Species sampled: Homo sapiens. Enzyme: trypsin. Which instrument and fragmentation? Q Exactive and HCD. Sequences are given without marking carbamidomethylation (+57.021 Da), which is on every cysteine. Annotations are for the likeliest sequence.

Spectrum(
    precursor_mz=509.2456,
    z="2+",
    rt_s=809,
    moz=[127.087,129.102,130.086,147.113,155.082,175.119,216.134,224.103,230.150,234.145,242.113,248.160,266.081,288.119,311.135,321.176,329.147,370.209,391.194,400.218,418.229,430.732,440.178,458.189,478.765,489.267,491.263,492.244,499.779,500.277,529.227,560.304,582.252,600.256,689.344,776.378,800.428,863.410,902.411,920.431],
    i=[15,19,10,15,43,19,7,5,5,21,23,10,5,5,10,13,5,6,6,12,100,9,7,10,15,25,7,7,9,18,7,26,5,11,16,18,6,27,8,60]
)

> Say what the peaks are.
- 147.113: y(1) +K
- 234.145: y(2) +S
- 321.176: y(3) +S
- 418.229: y(4) +P
- 489.267: y(5) +A
- 560.304: y(6) +A
- 689.344: y(7) +E
- 776.378: y(8) +S
- 863.410: y(9) +S
- 920.431: y(10) +G
- 155.082: b(2) +PG
- 242.113: b(3) +S
- 329.147: b(4) +S
- 458.189: b(5) +E
- 529.227: b(6) +A
- 600.256: b(7) +A
- 129.102: y(1)-18
- 130.086: y(1)-17
- 216.134: y(2)-18
- 400.218: y(4)-18
- 224.103: b(3)-18
- 311.135: b(4)-18
- 440.178: b(5)-18
- 582.252: b(7)-18
- 127.087: a(2)
- 288.119: internal SEA

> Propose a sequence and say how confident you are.
PGSSEAAPSSK (0.99)

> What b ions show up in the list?
b2, b3, b4, b5, b6 and b7.

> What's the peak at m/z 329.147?
It is b(4) at m/z 329.147: the first 4 residues (PGSS), charge 1+.

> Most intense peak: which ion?
The identity of the m/z 418.229 peak is y(4): the last 4 residues (PSSK), charge 1+.

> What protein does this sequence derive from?
Brain acid soluble protein 1 (BASP1, P80723), residues 174 to 184.